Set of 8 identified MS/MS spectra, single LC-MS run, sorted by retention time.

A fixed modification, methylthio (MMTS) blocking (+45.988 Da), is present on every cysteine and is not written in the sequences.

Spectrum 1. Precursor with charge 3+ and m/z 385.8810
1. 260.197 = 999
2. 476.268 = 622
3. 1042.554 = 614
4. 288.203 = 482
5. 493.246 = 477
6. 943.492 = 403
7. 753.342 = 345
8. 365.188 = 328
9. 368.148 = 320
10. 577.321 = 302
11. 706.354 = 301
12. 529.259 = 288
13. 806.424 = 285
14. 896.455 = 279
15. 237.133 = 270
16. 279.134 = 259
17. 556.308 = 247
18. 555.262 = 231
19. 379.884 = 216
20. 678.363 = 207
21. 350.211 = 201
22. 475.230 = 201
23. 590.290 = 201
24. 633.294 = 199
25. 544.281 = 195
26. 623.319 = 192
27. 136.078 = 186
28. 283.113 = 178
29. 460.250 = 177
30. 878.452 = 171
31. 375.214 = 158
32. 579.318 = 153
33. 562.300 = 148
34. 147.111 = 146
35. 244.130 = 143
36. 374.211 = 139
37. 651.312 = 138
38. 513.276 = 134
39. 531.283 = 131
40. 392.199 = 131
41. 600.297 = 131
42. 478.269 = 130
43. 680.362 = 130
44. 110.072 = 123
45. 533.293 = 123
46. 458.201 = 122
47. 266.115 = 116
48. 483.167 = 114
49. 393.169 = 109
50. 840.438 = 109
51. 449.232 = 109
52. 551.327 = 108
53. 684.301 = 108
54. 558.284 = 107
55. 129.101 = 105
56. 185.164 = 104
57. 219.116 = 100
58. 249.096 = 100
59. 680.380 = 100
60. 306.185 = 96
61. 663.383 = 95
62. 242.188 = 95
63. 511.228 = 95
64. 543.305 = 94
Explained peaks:
  147.111 y1+ +K
  260.197 y2+ +L
  476.268 y4+ +TD
  577.321 y5+ +T
  678.363 y6+ +T
  806.424 y7+ +Q
  943.492 y8+ +H
  1042.554 y9+ +V
  478.269 b4+
  579.318 b5+ +T
  680.380 b6+ +T
  896.455 b8+ +TD
  129.101 y1-H2O+
  242.188 y2-H2O+
  513.276 y9-NH3++
  562.300 b5-NH3+
  878.452 b8-H2O+
  185.164 a2+
  551.327 a5+
  379.884 parent-H2O+++
  110.072 imm. H
Match: LVHQTTTDLK (confidence 99%)
Formula: C50H86N14O17
Explained intensity: 41%

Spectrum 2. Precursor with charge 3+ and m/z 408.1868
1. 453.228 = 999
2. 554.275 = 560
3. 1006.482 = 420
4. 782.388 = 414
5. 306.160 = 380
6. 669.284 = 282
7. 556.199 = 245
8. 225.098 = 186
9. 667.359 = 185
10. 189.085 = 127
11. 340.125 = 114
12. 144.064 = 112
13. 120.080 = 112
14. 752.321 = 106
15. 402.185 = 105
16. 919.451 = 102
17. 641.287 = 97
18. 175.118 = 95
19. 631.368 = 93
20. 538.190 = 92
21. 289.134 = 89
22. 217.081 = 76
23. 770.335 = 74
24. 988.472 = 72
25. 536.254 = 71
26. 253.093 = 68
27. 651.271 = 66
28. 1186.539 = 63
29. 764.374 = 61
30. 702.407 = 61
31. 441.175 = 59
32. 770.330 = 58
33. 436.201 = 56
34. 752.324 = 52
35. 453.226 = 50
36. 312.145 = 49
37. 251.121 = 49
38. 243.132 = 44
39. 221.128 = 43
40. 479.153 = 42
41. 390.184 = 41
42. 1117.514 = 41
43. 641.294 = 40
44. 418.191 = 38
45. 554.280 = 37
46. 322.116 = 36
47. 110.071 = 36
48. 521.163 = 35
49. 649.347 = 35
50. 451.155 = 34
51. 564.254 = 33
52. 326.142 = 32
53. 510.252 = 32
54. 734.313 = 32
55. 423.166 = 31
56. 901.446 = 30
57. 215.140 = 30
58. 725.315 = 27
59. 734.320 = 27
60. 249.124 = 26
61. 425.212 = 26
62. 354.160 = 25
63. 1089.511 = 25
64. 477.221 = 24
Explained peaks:
  175.118 y1+ +R
  306.160 y2+ +M
  453.228 y3+ +F
  554.275 y4+ +T
  667.359 y5+ +L
  782.388 y6+ +D
  919.451 y7+ +H
  1006.482 y8+ +S
  217.081 b2+ +DT
  441.175 b4+ +SH
  556.199 b5+ +D
  669.284 b6+ +L
  770.330 b7+ +T
  289.134 y2-NH3+
  436.201 y3-NH3+
  649.347 y5-H2O+
  764.374 y6-H2O+
  901.446 y7-H2O+
  988.472 y8-H2O+
  1089.511 y9-H2O+
  423.166 b4-H2O+
  538.190 b5-H2O+
  651.271 b6-H2O+
  326.142 b6-H2O++
  752.321 b7-H2O+
  189.085 a2+
  641.287 a6+
  402.185 parent-H2O+++
  215.140 internal-LT
  221.128 internal-TF-CO
  225.098 internal-SH
  249.124 internal-TF
  253.093 internal-HD
  322.116 internal-SHD-H2O
  340.125 internal-SHD
  110.071 imm. H
  120.080 imm. F
Match: DTSHDLTFMR (confidence 99%)
Formula: C51H79N15O18S
Explained intensity: 82%

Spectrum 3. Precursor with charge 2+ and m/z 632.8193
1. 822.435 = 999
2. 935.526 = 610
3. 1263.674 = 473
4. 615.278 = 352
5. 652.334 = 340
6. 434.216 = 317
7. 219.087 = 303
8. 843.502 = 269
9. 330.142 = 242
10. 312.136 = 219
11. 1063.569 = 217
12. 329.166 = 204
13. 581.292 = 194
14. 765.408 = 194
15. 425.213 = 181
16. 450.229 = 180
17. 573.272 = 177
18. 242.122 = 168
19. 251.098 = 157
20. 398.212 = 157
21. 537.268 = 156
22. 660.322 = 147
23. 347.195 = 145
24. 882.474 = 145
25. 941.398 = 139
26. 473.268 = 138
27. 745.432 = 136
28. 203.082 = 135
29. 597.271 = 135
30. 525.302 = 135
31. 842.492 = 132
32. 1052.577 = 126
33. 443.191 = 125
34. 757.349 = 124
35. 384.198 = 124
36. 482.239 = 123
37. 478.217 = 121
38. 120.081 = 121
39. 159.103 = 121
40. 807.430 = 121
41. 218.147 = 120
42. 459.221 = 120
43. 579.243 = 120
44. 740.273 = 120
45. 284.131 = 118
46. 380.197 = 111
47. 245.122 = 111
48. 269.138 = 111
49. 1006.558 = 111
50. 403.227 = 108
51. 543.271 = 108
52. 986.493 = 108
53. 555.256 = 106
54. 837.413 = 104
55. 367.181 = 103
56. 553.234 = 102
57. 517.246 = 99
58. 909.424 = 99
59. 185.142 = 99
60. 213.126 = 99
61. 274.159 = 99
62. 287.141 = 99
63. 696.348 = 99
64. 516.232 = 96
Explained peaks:
  218.147 y2+ +AK
  347.195 y3+ +E
  434.216 y4+ +S
  581.292 y5+ +F
  652.334 y6+ +A
  765.408 y7+ +L
  822.435 y8+ +G
  935.526 y9+ +L
  1006.558 y10+ +A
  1063.569 y11+ +G
  330.142 b5+
  312.136 b5-H2O+
  425.213 b6-H2O+
  482.239 b7-H2O+
  120.081 imm. F
Match: GGSGALGLAFSEAK (confidence 90%)
Formula: C55H89N15O19
Explained intensity: 37%

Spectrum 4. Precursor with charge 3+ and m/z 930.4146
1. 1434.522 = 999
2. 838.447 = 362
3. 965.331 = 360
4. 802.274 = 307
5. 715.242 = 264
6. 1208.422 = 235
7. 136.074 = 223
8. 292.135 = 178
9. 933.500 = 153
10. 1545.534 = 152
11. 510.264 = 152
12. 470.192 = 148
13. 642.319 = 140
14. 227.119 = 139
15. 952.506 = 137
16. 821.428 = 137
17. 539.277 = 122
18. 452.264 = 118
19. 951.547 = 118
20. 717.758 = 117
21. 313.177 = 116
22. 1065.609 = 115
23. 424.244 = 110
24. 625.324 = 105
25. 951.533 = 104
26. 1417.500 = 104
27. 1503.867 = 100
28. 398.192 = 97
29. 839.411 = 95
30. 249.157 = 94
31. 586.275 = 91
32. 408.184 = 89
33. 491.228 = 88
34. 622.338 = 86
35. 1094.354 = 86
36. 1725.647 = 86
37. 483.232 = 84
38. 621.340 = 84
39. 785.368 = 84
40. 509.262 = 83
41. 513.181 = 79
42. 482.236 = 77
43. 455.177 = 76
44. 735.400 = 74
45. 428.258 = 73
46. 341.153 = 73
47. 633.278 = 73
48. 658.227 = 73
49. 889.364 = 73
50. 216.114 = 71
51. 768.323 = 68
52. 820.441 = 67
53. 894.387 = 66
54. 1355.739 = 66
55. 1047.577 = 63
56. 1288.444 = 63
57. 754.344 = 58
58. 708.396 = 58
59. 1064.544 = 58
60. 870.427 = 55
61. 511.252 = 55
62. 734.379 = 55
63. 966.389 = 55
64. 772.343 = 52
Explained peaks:
  658.227 y6+
  715.242 y7+ +G
  802.274 y8+ +S
  965.331 y9+ +Y
  1208.422 y11+ +NE
  1434.522 y13+ +PE
  717.758 y13++
  1725.647 y15+ +YQ
  642.319 b7+
  838.447 b9+ +PV
  951.533 b10+ +I
  1355.739 b13+ +LYQ
  1417.500 y13-NH3+
  1545.534 y14-NH3+
  510.264 b5-H2O+
  511.252 b5-NH3+
  820.441 b9-H2O+
  821.428 b9-NH3+
  1047.577 b11-NH3+
  470.192 internal-PENE
  136.074 imm. Y
Match: AQITNGGPVILYQPENEYSGGCCGVK (confidence 90%)
Formula: C118H185N31O39S4
Explained intensity: 52%

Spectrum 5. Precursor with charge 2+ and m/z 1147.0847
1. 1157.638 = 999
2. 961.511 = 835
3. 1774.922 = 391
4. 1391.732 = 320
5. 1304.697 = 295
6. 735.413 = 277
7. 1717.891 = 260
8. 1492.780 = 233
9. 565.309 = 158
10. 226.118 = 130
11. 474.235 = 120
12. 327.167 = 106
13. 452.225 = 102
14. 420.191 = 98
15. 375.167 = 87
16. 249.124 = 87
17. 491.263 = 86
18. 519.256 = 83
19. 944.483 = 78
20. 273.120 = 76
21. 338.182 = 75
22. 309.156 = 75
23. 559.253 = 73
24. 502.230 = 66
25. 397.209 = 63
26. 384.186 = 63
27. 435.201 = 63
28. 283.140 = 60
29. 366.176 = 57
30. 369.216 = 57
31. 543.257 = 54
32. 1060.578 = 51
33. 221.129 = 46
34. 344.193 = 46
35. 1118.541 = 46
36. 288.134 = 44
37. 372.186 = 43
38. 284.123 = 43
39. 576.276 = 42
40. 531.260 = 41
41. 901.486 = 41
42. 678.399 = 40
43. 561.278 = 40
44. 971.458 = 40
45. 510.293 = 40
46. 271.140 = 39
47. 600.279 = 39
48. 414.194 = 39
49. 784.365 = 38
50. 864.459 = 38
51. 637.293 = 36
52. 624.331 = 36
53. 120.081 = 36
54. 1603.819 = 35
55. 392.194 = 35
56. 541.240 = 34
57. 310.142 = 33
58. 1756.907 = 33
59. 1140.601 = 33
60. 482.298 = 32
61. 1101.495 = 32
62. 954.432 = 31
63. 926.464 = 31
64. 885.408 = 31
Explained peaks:
  338.182 y2+ +YR
  452.225 y3+ +N
  565.309 y4+ +L
  678.399 y5+ +I
  735.413 y6+ +G
  864.459 y7+ +E
  961.511 y8+ +P
  1060.578 y9+ +V
  1157.638 y10+ +P
  1304.697 y11+ +F
  1391.732 y12+ +S
  1492.780 y13+ +T
  1717.891 y15+ +PQ
  1774.922 y16+ +G
  249.124 b2+ +FT
  420.191 b4+ +GN
  519.256 b5+ +V
  576.276 b6+ +G
  435.201 y3-NH3+
  944.483 y8-NH3+
  1140.601 y10-NH3+
  1603.819 y14-NH3+
  1756.907 y16-H2O+
  288.134 b3-H2O+
  502.230 b5-NH3+
  559.253 b6-NH3+
  784.365 b8-NH3+
  885.408 b9-NH3+
  971.458 b10-H2O+
  221.129 a2+
  392.194 a4+
  491.263 a5+
  226.118 internal-PQ
  271.140 internal-GNV
  273.120 internal-TGN
  283.140 internal-GPQ
  284.123 internal-PEG
  309.156 internal-PQT-H2O
  327.167 internal-PQT
  372.186 internal-TGNV
  384.186 internal-GPQT
  397.209 internal-PEGI
  510.293 internal-PEGIL
  624.331 internal-PEGILN
  120.081 imm. F
Match: FTGNVGPQTSFPVPEGILNYR (confidence 99%)
Formula: C105H157N27O31
Explained intensity: 87%

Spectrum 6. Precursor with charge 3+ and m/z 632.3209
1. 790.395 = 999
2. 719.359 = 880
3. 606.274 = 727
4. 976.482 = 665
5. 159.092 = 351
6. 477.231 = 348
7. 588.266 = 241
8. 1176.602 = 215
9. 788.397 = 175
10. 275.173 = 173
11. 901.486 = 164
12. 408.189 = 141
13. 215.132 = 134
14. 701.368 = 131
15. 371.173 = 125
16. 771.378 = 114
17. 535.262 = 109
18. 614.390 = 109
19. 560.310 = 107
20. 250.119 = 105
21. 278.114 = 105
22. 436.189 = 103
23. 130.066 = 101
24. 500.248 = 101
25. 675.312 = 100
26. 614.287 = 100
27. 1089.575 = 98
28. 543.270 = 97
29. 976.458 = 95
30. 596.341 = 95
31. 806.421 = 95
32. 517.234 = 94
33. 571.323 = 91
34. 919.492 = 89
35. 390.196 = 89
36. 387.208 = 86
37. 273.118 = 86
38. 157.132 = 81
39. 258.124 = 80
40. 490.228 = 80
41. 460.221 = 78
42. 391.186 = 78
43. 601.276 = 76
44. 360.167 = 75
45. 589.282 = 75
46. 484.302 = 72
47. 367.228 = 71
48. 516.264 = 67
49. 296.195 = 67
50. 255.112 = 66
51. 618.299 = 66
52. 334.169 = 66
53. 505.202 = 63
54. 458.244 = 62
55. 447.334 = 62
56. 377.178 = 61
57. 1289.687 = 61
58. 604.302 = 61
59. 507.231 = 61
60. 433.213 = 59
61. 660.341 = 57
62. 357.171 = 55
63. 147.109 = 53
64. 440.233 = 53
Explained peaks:
  275.173 y3+ +GAK
  390.196 y4+ +D
  477.231 y5+ +S
  606.274 y6+ +E
  790.395 y8+ +AL
  976.482 y9+ +W
  1089.575 y10+ +L
  273.118 b3+ +GTN
  436.189 b4+ +Y
  535.262 b5+ +V
  719.359 b7+ +AL
  919.492 b9+ +SL
  1176.602 b11+ +WA
  1289.687 b12+ +L
  588.266 y6-H2O+
  255.112 b3-H2O+
  517.234 b5-H2O+
  701.368 b7-H2O+
  788.397 b8-H2O+
  901.486 b9-H2O+
  408.189 a4+
  250.119 internal-NY-CO
  258.124 internal-WA
  278.114 internal-NY
  458.244 internal-SLWA
  500.248 internal-WALE
  159.092 imm. W
Match: GTNYVALSLWALESDGAK (confidence 99%)
Formula: C85H131N21O28
Explained intensity: 68%

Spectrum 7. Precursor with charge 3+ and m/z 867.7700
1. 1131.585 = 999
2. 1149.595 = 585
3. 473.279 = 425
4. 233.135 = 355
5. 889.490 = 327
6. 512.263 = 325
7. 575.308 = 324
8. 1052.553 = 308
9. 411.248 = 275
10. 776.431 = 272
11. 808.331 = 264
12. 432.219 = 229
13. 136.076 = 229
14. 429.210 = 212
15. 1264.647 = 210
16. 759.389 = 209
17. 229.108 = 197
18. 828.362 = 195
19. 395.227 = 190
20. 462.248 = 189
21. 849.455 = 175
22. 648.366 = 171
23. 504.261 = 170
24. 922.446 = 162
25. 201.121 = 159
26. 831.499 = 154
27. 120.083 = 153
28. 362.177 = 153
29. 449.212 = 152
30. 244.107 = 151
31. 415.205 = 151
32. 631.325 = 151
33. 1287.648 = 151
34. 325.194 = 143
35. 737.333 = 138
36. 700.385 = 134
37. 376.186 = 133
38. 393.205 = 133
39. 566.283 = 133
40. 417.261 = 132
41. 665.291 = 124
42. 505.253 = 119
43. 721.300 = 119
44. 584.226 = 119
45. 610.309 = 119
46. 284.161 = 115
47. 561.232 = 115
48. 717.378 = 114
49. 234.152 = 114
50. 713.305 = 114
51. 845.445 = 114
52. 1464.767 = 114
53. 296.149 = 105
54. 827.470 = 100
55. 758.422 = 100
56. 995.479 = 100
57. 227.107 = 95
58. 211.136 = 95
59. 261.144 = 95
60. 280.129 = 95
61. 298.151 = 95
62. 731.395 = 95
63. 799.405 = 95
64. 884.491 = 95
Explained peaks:
  648.366 y6+
  889.490 y8+ +LQ
  1052.553 y9+ +Y
  1149.595 y10+ +P
  575.308 y10++
  1264.647 y11+ +D
  1464.767 y13+ +SL
  449.212 b4+
  631.325 y6-NH3+
  759.389 y7-NH3+
  1131.585 y10-H2O+
  201.121 a2+
  284.161 internal-PVS
  136.076 imm. Y
Match: DLYGYSIEPVSLDPYLQTELASK (confidence 90%)
Formula: C119H181N25O40
Explained intensity: 34%

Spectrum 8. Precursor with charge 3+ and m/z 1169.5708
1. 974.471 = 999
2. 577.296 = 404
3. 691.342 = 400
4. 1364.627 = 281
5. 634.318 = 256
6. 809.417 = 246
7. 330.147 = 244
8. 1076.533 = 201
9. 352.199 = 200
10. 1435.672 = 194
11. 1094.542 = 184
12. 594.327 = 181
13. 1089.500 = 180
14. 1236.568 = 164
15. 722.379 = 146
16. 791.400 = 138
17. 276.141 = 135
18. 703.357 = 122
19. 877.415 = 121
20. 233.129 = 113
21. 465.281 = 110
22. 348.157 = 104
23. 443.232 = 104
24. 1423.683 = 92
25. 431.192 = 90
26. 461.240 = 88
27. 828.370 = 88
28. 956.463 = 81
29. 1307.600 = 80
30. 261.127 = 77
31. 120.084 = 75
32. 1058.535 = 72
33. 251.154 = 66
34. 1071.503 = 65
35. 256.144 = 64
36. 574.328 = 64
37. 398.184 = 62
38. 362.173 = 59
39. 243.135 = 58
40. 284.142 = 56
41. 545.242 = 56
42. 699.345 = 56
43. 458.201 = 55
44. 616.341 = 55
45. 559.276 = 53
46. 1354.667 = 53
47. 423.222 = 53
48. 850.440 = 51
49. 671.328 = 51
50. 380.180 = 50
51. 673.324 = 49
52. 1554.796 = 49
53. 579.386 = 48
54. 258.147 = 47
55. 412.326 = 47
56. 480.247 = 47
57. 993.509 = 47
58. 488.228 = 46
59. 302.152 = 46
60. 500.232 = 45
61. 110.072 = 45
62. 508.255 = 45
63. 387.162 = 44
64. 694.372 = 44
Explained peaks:
  423.222 y3+ +FEK
  480.247 y4+ +G
  577.296 y5+ +P
  634.318 y6+ +G
  691.342 y7+ +G
  877.415 y8+ +W
  974.471 y9+ +P
  1089.500 y10+ +D
  1236.568 y11+ +F
  1307.600 y12+ +A
  1364.627 y13+ +G
  1435.672 y14+ +A
  352.199 b3+ +TLH
  465.281 b4+ +L
  594.327 b5+ +E
  722.379 b6+ +Q
  809.417 b7+ +S
  993.509 b9+ +PS
  1094.542 b10+ +T
  1354.667 b12+ +PY
  1554.796 b14+ +SL
  258.147 y2-H2O+
  673.324 y7-H2O+
  956.463 y9-H2O+
  1071.503 y10-H2O+
  791.400 b7-H2O+
  1076.533 b10-H2O+
  1423.683 b13-H2O+
  243.135 internal-LE
  256.144 internal-PW-CO
  284.142 internal-PW
  302.152 internal-PGF
  330.147 internal-PYS-H2O
  348.157 internal-PYS
  362.173 internal-TPY
  398.184 internal-PWGG
  431.192 internal-AFDP
  461.240 internal-PYSL
  508.255 internal-HLEQ
  574.328 internal-PYSLL
  110.072 imm. H
  120.084 imm. F
Match: TLHLEQSPSTPYSLLEFQAGAFDPWGGPGFEK (confidence 99%)
Formula: C163H232N38O49
Explained intensity: 81%

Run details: Enzymatic digestion was performed using trypsin. Spectra were acquired on TripleTOF 5600.